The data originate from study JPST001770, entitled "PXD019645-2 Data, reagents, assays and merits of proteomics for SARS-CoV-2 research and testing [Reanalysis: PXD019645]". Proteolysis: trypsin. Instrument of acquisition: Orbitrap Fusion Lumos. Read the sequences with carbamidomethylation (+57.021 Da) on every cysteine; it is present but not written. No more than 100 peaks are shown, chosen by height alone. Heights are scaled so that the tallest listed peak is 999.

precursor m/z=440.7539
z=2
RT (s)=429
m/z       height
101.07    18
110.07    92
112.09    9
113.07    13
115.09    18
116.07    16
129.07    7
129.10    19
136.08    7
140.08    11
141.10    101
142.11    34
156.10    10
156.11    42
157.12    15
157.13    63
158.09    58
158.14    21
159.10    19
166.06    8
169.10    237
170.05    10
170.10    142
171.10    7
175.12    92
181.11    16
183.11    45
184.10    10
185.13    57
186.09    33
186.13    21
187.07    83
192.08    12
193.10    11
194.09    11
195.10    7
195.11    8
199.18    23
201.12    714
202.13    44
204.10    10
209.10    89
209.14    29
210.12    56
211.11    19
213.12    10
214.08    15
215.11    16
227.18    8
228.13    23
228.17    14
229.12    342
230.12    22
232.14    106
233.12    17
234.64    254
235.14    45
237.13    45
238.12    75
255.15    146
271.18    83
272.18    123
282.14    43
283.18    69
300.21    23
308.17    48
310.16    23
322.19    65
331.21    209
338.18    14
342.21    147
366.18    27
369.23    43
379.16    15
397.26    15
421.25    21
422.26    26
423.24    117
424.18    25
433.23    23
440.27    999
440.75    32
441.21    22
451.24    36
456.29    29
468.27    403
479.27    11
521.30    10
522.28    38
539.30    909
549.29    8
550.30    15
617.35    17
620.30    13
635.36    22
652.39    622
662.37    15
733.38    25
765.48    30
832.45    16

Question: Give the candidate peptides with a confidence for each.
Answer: {"DLLAHVGR": "very high"}

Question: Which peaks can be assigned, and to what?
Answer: y1 +R at 175.12, y2 +G at 232.14, y3 +V at 331.21, y4 +H at 468.27, y4(2+) at 234.64, y5 +A at 539.30, y6 +L at 652.39, y7 +L at 765.48, b2 +DL at 229.12, b5 +LAH at 550.30, y1-17 at 158.09, y2-17 at 215.11, y4-17 at 451.24, y5-17 at 522.28, y6-17 at 635.36, b2-18 at 211.11, a2 at 201.12, precursor(2+) at 440.75, int. LA-28 at 157.13, int. AH-28 at 181.11, int. LA at 185.13, int. LL-28 at 199.18, int. AH at 209.10, int. HV-28 at 209.14, int. LL at 227.18, int. HV at 237.13, int. AHV at 308.17, int. LAH at 322.19, int. LAHV at 421.25, Imm-H at 110.07, Imm-R-17 at 112.09, a2+i at 202.13, b2+i at 230.12, y4(2+)+i at 235.14